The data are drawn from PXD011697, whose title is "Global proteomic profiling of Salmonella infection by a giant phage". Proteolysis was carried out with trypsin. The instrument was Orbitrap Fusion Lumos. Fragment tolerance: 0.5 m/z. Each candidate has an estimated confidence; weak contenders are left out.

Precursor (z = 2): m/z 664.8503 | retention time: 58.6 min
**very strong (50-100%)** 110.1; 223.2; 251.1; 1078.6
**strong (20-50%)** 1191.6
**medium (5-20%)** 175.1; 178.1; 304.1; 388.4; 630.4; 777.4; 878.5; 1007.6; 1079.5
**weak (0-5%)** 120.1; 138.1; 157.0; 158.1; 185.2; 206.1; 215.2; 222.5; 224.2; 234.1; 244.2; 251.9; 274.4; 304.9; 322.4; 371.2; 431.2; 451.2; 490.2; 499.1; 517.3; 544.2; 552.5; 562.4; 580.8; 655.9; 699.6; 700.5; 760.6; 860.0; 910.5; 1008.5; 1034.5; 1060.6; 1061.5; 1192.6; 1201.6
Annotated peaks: y1 = 175.1, y2 = 274.4, y3 = 388.4, y4 = 517.3, y5 = 630.4, y6 = 777.4, y7 = 878.5, y8 = 1007.6, y9 = 1078.6, y10 = 1191.6, b2 = 251.1, b3 = 322.4, b4 = 451.2, y3-NH3 = 371.2, b3-H2O = 304.1, a2 = 223.2, precursor-H2O++ = 655.9, Imm-F = 120.1, y8 M+1 = 1008.5, y9 M+1 = 1079.5, y10 M+1 = 1192.6
Interpretation: HIAETFLENVR
Conf.: confident
Close rivals: none close
Molecular formula: C59H93N17O18
Precursor mass error: -1.8 ppm
Cleavages seen: 10 of 10
Measured neutral mass: 1327.686 Da
Order not shown by the fragments: none